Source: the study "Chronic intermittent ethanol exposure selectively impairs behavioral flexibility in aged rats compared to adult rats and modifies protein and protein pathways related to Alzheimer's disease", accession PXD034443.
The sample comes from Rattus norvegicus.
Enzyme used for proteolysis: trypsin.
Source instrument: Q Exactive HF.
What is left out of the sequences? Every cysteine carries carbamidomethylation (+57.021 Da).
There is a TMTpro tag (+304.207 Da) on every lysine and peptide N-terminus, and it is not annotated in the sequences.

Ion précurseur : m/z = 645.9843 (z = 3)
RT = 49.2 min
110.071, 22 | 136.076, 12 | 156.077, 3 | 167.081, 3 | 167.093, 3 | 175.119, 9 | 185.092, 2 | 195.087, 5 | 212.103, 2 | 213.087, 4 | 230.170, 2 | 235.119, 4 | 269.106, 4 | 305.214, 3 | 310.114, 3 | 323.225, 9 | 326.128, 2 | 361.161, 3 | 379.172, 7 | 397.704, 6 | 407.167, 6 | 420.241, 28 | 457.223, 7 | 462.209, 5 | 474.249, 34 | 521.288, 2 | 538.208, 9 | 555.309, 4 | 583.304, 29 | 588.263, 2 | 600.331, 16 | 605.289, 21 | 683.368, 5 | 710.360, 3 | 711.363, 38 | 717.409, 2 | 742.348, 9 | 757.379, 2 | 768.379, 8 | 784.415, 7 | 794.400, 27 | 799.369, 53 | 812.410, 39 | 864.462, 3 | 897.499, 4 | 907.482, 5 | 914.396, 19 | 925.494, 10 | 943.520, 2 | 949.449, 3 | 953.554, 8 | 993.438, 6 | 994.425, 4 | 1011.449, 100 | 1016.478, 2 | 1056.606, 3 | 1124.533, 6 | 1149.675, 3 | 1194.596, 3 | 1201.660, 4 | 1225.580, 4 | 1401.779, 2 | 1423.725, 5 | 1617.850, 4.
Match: DYQTLPDGHMPAMR
Assignment confidence: 99%
Modified residues: only the fixed ones | Molecular formula: C77[13C]7H131N21[15N]2O25S2 | Matched intensity: 82% | Source protein: Actin-binding LIM protein 1 (Ablim1, A0A8I5Y6A1) | Location: 798-811 | Protein's organism: Rattus norvegicus | Order not shown by the fragments: P11-M13
Peak assignments: 110.071: imm H, 136.076: imm Y, 167.093: internal-GH-CO, 175.119: y1, 185.092: internal-PD-CO, 195.087: internal-GH, 213.087: internal-PD, 269.106: internal-HM, 305.214: cleaved tag, 310.114: internal-DGH, 326.128: internal-GHM, 407.167: internal-PDGH, 420.241: b1, 457.223: y4-NH3, 474.249: y4, 538.208: internal-PDGHM, 555.309: a2, 583.304: b2, 588.263: y5-NH3, 605.289: y5, 683.368: a3, 711.363: b3, 742.348: y6, 784.415: a4, 794.400: b4-H2O, 799.369: y7, 812.410: b4, 897.499: a5, 907.482: b5-H2O, 914.396: y8, 925.494: b5, 993.438: y9-H2O, 994.425: y9-NH3, 1011.449: y9, 1124.533: y10, 1194.596: b8, 1225.580: y11